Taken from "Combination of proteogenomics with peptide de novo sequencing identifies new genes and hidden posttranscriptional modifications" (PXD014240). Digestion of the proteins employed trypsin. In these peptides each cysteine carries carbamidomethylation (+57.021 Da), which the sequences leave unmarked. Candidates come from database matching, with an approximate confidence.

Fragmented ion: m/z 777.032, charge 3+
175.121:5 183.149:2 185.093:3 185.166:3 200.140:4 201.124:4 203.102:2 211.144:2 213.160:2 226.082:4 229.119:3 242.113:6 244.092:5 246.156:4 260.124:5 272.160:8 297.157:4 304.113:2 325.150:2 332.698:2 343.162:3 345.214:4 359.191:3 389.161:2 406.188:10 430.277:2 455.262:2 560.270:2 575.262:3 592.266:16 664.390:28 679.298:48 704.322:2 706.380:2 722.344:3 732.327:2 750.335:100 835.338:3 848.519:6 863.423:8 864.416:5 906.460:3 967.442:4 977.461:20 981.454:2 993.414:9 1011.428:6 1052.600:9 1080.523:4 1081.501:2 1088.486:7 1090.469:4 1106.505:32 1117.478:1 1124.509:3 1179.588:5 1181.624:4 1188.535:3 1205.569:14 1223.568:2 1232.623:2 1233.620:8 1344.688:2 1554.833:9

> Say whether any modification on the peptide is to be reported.
No, none to report.

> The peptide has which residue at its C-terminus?
Arginine, R.

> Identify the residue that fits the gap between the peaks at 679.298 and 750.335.
Gap 71.037: alanine (A), residue mass 71.037.

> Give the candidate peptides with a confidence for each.
SALSDTFSDSLVENIASWCAR
P(correct): 0.98

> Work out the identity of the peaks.
175.12: y1 | 185.17: LV-CO internal | 201.12: LS internal | 213.16: LV internal | 226.08: EN-H2O internal | 229.12: VE internal | 244.09: EN internal | 246.16: y2 | 272.16: b3 | 304.11: SDT internal | 325.15: VEN-H2O internal | 343.16: VEN internal | 359.19: b4 | 389.16: y3-NH3 | 406.19: y3 | 575.26: b6 | 592.27: y4 | 679.30: y5 | 704.32: b7-H2O | 722.34: b7 | 732.33: y6-H2O | 750.34: y6 | 863.42: y7 | 977.46: y8 | 993.41: b10-H2O | 1011.43: b10 | 1088.49: y9-H2O | 1106.51: y9 | 1124.51: b11 | 1188.54: y10-NH3 | 1205.57: y10 | 1223.57: b12

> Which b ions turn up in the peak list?
b3, b4, b6, b7, b10, b11 and b12.

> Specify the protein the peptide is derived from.
beta-glucosidase (SMACR_03290, A0A8S9A298), residues 557 to 577.